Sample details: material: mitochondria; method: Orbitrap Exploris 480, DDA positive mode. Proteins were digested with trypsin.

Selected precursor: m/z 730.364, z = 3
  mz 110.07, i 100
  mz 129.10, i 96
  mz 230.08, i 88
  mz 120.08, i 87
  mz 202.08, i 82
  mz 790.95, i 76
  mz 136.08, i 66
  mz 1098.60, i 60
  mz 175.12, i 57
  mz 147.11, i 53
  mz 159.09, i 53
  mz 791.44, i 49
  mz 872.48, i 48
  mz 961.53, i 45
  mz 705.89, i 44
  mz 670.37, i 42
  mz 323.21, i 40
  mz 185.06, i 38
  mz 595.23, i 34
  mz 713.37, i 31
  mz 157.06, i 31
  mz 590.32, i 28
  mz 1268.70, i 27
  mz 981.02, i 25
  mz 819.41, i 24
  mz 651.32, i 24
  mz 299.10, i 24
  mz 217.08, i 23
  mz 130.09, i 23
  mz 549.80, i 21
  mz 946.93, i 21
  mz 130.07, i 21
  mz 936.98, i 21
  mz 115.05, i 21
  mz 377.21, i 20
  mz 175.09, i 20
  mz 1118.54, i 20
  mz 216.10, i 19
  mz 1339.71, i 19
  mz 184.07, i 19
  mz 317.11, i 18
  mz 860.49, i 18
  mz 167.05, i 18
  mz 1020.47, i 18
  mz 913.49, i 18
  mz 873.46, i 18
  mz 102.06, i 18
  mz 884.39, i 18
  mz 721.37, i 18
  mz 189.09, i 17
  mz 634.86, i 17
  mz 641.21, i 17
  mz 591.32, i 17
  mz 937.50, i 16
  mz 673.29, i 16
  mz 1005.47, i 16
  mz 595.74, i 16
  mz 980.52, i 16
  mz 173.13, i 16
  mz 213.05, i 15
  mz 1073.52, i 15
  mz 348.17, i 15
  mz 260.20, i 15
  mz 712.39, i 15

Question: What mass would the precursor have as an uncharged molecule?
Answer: The neutral mass is 2188.070 Da, from (m/z − 1.00728) × 3.

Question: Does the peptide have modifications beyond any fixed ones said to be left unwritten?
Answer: No reportable modification.

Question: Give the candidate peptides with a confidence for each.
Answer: NDSEYGLAAGIHTSNINTALK - 99%

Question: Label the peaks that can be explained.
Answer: 147.11 (y(1)), 260.20 (y(2)), 860.49 (y(8)), 961.53 (y(9)), 1098.60 (y(10)), 549.80 (y(10)²⁺), 1268.70 (y(12)), 634.86 (y(12)²⁺), 670.37 (y(13)²⁺), 705.89 (y(14)²⁺), 790.95 (y(16)²⁺), 872.48 (y(17)²⁺), 980.52 (y(19)²⁺), 230.08 (b(2)), 317.11 (b(3)), 129.10 (y(1)-H2O), 130.09 (y(1)-NH3), 213.05 (b(2)-NH3), 299.10 (b(3)-H2O), 202.08 (a(2)), 189.09 (internal TS), 216.10 (internal NT), 217.08 (internal SE), 102.06 (immonium E), 110.07 (immonium H), 136.08 (immonium Y), 981.02 (y(19)²⁺ 13C)